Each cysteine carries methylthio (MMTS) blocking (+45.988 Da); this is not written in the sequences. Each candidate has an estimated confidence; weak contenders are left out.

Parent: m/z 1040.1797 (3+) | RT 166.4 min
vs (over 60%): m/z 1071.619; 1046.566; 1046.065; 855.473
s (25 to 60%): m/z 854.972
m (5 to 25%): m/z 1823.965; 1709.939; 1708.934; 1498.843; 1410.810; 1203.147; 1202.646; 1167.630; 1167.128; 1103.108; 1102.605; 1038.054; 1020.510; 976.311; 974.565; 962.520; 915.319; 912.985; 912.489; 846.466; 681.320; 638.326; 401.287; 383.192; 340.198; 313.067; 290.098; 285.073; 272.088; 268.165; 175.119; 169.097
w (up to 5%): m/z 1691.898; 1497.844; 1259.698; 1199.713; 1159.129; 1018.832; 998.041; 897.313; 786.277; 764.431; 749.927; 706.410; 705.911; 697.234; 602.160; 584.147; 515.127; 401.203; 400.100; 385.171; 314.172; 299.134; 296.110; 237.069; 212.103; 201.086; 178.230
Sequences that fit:
- CYSDSLAEIPAVDPNSPNKPPLTFDIIR: 99%
Modified residues: only the fixed ones; Elemental formula: C138H216N34O44S2; Theoretical neutral mass: 3117.5151 Da; Cleavages seen: 18 of 27; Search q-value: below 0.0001; Measured neutral mass: 3117.517 Da
Annotation: int. PA = 169.097, y1 = 175.119, int. AE = 201.086, int. PN = 212.103, int. PAV = 268.165, int. SDS-H2O = 272.088, a2 = 285.073, int. SDS = 290.098, int. PNS = 299.134, b2 = 313.067, int. LAE = 314.172, int. PNK = 340.198, int. PAVD = 383.192, b3 = 400.100, int. SLAE = 401.203, y3 = 401.287, b4 = 515.127, b5-H2O = 584.147, b5 = 602.160, int. PNSPNK = 638.326, b6-H2O = 697.234, y12 2+ = 705.911, y12 2+ iso1 = 706.410, y6 = 764.431, b7 = 786.277, y15-NH3 2+ = 846.466, y15 2+ = 854.972, y15 2+ iso1 = 855.473, b8-H2O = 897.313, y16 2+ = 912.489, y16 2+ iso1 = 912.985, b8 = 915.319, y8 = 974.565, y19 2+ = 1046.065, y19 2+ iso1 = 1046.566, y9 = 1071.619, y20 2+ = 1102.605, y20 2+ iso1 = 1103.108, y21 2+ = 1167.128, y21 2+ iso1 = 1167.630, y10 = 1199.713, y22 2+ = 1202.646, y22 2+ iso1 = 1203.147, y12 = 1410.810, y13 = 1497.844, y13 iso1 = 1498.843, y15-NH3 = 1691.898, y15 = 1708.934, y15 iso1 = 1709.939, y16 = 1823.965

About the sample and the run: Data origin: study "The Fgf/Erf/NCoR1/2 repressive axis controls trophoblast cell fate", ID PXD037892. Source species: Mus musculus. Recorded for this sample: strain: TSGFP trophoblast stem cell line; material: trophoblast stem cells; genotype: Tbl1x-3xFlag overexpression; treatment: PD0325901; dose: 3 µM; extract: anti-FLAG co-immunoprecipitation of nuclear extract, on-bead digest; method: Orbitrap Fusion Lumos. Digested with trypsin. Fragmentation by HCD.